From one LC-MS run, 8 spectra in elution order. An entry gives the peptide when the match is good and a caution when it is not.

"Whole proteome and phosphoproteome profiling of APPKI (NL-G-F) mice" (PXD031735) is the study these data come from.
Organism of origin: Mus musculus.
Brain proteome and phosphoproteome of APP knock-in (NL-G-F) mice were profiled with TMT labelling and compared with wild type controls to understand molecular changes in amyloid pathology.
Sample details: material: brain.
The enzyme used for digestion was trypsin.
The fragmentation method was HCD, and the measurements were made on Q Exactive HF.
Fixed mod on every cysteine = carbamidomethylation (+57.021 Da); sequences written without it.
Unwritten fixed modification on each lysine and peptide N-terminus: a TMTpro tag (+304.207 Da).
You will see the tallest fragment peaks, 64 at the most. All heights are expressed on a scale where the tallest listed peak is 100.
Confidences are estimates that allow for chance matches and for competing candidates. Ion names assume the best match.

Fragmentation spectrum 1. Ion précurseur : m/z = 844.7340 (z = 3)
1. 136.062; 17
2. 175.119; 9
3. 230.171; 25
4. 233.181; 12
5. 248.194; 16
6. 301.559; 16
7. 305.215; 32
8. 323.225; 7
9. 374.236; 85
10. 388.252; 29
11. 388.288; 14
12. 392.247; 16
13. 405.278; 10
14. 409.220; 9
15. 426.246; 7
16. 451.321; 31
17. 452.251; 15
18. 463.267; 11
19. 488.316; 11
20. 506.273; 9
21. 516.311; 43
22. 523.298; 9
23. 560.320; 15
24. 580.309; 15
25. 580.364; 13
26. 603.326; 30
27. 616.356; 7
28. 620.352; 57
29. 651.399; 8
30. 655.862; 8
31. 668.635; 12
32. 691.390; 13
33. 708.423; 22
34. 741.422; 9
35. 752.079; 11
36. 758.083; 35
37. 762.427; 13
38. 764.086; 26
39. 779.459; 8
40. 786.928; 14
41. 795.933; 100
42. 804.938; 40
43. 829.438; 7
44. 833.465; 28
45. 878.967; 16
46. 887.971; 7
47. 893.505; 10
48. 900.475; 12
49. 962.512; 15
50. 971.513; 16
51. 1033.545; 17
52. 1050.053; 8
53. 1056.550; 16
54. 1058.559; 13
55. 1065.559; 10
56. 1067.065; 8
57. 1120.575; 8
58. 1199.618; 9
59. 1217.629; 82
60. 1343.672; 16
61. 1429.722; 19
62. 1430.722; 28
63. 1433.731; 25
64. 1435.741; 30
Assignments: {"y1": 451.321, "y2": 580.364, "y3": 651.399, "y4": 708.423, "y5": 779.459, "y6": 893.505, "b1": 452.251, "b2": 580.309, "y4-NH3": 691.390, "y5-NH3": 762.427, "y9-H3PO4 2+": 616.356, "b2-CH4SO": 516.311, "b4-CH4SO": 741.422, "intact tag": 305.215}
Best candidate: M[Oxidation]QPQS[Phospho]SGSLRS[Phospho]NAGAEK (35%); or M[Oxidation]QPQSS[Phospho]GSLRS[Phospho]NAGAEK (25%); or M[Oxidation]QPQSSGS[Phospho]LRS[Phospho]NAGAEK (20%); or something unlisted (20%)

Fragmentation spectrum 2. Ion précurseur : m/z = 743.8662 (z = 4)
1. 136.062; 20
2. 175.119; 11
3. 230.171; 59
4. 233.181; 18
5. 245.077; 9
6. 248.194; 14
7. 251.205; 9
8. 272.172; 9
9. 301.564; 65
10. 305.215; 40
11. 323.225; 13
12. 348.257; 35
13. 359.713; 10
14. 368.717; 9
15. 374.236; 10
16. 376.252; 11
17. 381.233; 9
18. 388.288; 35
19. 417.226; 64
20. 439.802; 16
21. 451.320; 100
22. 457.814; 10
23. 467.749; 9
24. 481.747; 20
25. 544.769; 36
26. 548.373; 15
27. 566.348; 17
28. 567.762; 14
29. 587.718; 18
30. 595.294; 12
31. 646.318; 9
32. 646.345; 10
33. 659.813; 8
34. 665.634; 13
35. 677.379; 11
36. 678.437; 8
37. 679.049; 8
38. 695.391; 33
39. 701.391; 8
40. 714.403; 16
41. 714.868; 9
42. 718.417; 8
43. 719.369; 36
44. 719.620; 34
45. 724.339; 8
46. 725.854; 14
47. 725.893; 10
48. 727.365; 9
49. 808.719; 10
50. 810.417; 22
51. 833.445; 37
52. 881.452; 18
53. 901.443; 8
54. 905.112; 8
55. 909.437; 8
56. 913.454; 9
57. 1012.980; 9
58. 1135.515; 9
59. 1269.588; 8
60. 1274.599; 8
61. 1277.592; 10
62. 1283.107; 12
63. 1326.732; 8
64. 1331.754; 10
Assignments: {"y1": 451.320, "y2": 566.348, "y3": 695.391, "y4": 810.417, "y5": 881.452, "y8 2+": 714.403, "b4": 718.417, "b4 2+": 359.713, "b5": 833.445, "b5 2+": 417.226, "b6 2+": 481.747, "y3-H2O": 677.379, "b4-NH3": 701.391, "b8-H3PO4 2+": 544.769, "b9-H3PO4 2+": 595.294, "b10-H3PO4 2+": 659.813, "b11-H3PO4 2+": 724.339, "precursor-H3PO4 4+": 719.369, "intact tag": 305.215, "precursor-H3PO4 4+ isotope": 719.620}
Best candidate: GRAEDEGS[Phospho]TEEGGKADEDK (95%)
Modified residues: phosphorylation on S8; Explained intensity: 46%; Backbone bonds with an ion: 9 of 18

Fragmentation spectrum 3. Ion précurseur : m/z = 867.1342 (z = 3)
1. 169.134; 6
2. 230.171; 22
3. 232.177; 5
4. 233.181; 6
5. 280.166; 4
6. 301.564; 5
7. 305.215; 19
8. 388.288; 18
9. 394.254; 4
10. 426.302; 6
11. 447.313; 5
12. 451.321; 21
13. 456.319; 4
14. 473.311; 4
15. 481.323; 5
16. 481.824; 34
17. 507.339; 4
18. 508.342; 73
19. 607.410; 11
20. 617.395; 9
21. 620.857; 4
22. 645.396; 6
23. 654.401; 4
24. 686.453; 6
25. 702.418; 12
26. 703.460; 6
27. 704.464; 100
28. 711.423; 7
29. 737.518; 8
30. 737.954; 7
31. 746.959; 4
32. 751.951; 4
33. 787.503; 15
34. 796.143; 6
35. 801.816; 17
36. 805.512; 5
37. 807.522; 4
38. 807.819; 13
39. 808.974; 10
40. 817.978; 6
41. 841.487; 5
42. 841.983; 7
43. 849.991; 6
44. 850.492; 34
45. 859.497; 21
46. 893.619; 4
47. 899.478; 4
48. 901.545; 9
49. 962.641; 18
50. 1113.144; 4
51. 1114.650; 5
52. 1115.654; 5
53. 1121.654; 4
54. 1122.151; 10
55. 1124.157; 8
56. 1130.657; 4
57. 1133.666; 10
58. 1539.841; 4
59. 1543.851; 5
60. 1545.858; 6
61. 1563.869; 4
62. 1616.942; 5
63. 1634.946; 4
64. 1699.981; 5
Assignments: {"y1": 451.321, "y2": 508.342, "y3": 607.410, "y4": 704.464, "b1": 737.518, "b2": 893.619, "b2 2+": 447.313, "y4-H2O": 686.453, "y5-H3PO4": 787.503, "y5-H3PO4 2+": 394.254, "y6-H3PO4": 901.545, "y8-H3PO4": 1114.650, "b3-H3PO4": 962.641, "b3-H3PO4 2+": 481.824, "b5-H2O 2+": 620.857, "b6-H3PO4 2+": 645.396, "b7-H3PO4 2+": 702.418, "b8-H3PO4 2+": 751.951, "b9-H3PO4": 1616.942, "b9-H3PO4 2+": 808.974, "b10-H3PO4 2+": 899.478, "intact tag": 305.215, "y8-H3PO4 isotope": 1115.654}
Best candidate: KRS[Phospho]PTENVNT[Phospho]PVGK (99%)
Modified residues: phosphorylation on S3 and phosphorylation on T10; Explained intensity: 54%; Backbone bonds with an ion: 6 of 13

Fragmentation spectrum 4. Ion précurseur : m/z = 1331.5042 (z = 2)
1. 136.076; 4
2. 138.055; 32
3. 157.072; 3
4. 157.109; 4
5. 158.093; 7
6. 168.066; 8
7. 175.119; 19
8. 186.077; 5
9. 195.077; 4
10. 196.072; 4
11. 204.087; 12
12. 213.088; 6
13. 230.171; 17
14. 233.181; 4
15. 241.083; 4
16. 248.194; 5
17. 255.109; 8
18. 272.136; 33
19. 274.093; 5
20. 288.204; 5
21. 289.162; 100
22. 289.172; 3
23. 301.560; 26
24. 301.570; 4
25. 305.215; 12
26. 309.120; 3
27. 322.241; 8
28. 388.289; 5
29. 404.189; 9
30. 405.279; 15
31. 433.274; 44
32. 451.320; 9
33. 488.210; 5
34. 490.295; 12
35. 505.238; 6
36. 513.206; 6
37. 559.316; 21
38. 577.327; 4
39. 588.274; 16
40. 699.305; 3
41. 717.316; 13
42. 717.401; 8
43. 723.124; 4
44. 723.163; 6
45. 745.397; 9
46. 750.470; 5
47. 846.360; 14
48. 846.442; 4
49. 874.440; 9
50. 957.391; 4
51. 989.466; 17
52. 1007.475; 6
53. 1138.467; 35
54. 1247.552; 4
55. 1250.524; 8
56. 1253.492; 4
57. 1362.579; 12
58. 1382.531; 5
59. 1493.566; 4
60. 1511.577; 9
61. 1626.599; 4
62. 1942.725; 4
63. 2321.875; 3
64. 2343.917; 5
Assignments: {"y1": 175.119, "y2": 289.162, "y3": 404.189, "y4": 505.238, "b1": 433.274, "b2": 490.295, "y1-H2O": 157.109, "y1-NH3": 158.093, "y2-NH3": 272.136, "y4-NH3": 488.210, "y5-CH4SO": 588.274, "y6-CH4SO": 717.316, "y7-CH4SO": 846.360, "y9-CH4SO": 1138.467, "y10-CH4SO": 1253.492, "y11-CH4SO": 1382.531, "y12-CH4SO": 1511.577, "y13-CH4SO": 1626.599, "b3-H3PO4": 559.316, "b4-H3PO4": 745.397, "b5-H3PO4": 874.440, "b6-H3PO4": 989.466, "b8-H3PO4": 1247.552, "b9-H3PO4": 1362.579, "a1": 405.279, "immonium Y": 136.076, "intact tag": 305.215}
Best candidate: QGS[Phospho]WEDEEDYEEEM[Oxidation]TDNR (90%)
Modified residues: phosphorylation on S3 and oxidation on M14; Explained intensity: 63%; Backbone bonds with an ion: 6 of 17

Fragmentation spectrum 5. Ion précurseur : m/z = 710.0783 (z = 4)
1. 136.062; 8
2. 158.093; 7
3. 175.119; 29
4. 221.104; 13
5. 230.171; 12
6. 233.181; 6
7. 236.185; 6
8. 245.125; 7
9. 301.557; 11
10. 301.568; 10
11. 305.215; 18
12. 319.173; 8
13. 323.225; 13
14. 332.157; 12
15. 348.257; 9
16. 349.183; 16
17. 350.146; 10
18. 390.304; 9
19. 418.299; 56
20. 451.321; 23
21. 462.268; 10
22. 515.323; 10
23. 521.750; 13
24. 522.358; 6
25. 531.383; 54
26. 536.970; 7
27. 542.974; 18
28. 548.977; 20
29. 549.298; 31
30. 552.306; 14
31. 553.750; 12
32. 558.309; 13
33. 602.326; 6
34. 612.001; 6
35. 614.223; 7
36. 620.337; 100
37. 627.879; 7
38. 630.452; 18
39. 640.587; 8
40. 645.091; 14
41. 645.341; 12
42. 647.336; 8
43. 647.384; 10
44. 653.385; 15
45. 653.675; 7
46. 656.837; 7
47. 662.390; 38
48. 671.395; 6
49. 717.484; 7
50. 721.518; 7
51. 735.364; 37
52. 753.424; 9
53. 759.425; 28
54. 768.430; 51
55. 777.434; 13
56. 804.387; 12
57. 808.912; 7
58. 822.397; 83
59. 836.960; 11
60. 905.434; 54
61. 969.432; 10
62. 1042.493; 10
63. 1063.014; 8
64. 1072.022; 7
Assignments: {"y1": 175.119, "y3": 349.183, "y4": 462.268, "y5": 549.298, "y6": 620.337, "y7": 735.364, "y8": 822.397, "y9": 969.432, "y10 2+": 553.750, "b1": 418.299, "b2": 531.383, "b3": 630.452, "b4": 717.484, "y1-NH3": 158.093, "y2-NH3": 245.125, "y3-NH3": 332.157, "y6-H2O": 602.326, "y8-H2O": 804.387, "y9-CH4SO": 905.434, "y10-CH4SO": 1042.493, "y10-CH4SO 2+": 521.750, "b7-H3PO4 2+": 515.323, "b9-H3PO4 2+": 627.879, "a1": 390.304, "int. PDH": 350.146, "intact tag": 305.215}
Best candidate: ILVSS[Phospho]SRPQS[Phospho]PDHM[Oxidation]SDASISSR (45%); or ILVSSS[Phospho]RPQS[Phospho]PDHM[Oxidation]SDASISSR (35%); or ILVSS[Phospho]SRPQSPDHM[Oxidation]S[Phospho]DASISSR (5%); or ILVSSS[Phospho]RPQSPDHM[Oxidation]S[Phospho]DASISSR (5%)

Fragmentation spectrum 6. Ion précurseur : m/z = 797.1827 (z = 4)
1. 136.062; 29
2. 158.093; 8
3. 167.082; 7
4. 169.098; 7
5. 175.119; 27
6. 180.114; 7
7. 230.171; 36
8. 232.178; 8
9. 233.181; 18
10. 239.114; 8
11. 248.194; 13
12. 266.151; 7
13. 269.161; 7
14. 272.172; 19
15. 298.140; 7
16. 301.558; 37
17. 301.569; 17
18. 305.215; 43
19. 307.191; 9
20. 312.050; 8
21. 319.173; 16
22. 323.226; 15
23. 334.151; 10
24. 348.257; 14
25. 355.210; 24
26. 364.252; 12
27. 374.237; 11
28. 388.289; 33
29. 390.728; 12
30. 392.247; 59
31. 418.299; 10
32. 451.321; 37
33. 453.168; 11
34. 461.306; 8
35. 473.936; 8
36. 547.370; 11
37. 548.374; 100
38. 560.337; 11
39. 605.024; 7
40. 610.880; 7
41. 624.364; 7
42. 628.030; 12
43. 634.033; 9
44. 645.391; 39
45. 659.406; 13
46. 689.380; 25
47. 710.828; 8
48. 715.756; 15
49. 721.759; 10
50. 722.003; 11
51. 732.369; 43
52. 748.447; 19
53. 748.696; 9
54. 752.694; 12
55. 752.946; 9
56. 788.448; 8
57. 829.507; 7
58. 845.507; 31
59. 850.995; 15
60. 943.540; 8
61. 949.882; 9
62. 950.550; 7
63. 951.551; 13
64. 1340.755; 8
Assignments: {"y1": 451.321, "y2": 548.374, "y4": 748.447, "y5": 845.507, "b1": 392.247, "b3": 560.337, "b4": 689.380, "b5": 788.448, "b6 2+": 610.880, "y3-H2O": 659.406, "y11-H3PO4 2+": 850.995, "b7-H3PO4 2+": 645.391, "a1": 364.252, "a2": 461.306, "int. PAE": 298.140, "int. PAEVK": 829.507, "intact tag": 305.215}
Best candidate: SPAEVKS[Phospho]PGEAKS[Phospho]PAEPK (99%)
Modified residues: phosphorylation on S7 and phosphorylation on S13; Explained intensity: 41%; Backbone bonds with an ion: 9 of 17; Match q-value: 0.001

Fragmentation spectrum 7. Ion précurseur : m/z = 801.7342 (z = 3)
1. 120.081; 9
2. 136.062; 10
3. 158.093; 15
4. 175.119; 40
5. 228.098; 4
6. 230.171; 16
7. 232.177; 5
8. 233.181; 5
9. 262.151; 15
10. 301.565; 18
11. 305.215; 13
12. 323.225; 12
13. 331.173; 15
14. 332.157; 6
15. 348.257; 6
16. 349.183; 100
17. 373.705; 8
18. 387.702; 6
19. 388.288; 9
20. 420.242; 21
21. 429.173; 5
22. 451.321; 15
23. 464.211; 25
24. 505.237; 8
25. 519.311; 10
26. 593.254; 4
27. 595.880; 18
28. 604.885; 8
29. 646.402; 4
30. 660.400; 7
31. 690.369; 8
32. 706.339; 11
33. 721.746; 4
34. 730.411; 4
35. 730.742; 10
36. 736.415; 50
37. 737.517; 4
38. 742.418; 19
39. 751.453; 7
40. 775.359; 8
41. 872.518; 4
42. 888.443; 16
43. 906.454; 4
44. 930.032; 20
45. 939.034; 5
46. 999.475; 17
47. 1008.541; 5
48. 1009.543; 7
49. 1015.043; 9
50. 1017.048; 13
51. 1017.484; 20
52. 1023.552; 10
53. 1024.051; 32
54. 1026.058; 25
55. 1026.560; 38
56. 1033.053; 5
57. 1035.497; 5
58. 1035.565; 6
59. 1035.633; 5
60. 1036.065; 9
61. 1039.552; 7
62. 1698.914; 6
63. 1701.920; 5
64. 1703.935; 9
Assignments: {"y1": 175.119, "y2": 262.151, "y3": 349.183, "y4": 464.211, "y5": 593.254, "y6": 706.339, "b1": 737.517, "y1-NH3": 158.093, "y3-H2O": 331.173, "y3-NH3": 332.157, "y7-H3PO4": 775.359, "y8-H3PO4": 888.443, "y9-H3PO4": 1017.484, "b5-H3PO4 2+": 595.880, "b6-H3PO4 2+": 660.400, "intact tag": 305.215}
Best candidate: KIS[Phospho]RDELS[Phospho]LEDSSR (99%)
Modified residues: phosphorylation on S3 and phosphorylation on S8; Explained intensity: 37%; Backbone bonds with an ion: 7 of 13; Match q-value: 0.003

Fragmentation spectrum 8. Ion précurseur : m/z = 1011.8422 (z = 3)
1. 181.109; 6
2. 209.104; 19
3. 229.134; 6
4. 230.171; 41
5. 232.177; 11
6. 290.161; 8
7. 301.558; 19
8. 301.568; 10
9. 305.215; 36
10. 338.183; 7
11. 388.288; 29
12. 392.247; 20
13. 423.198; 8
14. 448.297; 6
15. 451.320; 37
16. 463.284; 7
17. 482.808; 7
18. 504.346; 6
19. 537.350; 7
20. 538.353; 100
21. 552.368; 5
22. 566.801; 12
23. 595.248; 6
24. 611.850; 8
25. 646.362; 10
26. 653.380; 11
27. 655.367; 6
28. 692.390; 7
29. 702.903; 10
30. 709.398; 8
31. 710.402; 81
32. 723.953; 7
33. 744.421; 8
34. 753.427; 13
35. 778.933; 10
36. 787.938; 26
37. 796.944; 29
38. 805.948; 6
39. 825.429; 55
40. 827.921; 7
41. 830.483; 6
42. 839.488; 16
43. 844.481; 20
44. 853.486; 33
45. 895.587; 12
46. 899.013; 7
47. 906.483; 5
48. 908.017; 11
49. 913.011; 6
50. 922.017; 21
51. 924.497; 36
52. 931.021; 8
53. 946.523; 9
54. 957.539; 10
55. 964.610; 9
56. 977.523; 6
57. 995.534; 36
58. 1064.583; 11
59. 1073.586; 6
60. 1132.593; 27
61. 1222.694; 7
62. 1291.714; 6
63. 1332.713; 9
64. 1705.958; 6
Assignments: {"y1": 451.320, "y2": 538.353, "y3": 653.380, "y4": 710.402, "y5": 825.429, "y6": 924.497, "y7": 995.534, "y8": 1132.593, "y8 2+": 566.801, "y10": 1332.713, "b1": 392.247, "b2": 463.284, "b3": 895.587, "b3 2+": 448.297, "y4-H2O": 692.390, "y6-H2O": 906.483, "y7-H2O": 977.523, "b4-H3PO4": 964.610, "b4-H3PO4 2+": 482.808, "b6-H3PO4": 1222.694, "b6-H3PO4 2+": 611.850, "b7-H3PO4 2+": 655.367, "int. HA-CO": 181.109, "int. HA": 209.104, "int. SLH": 338.183, "int. HAVD": 423.198, "int. AK": 504.346, "intact tag": 305.215}
Best candidate: SAKS[Phospho]EESLT[Phospho]SLHAVDGDSK (75%); or SAKS[Phospho]EES[Phospho]LTSLHAVDGDSK (15%); or SAKS[Phospho]EESLTS[Phospho]LHAVDGDSK (10%)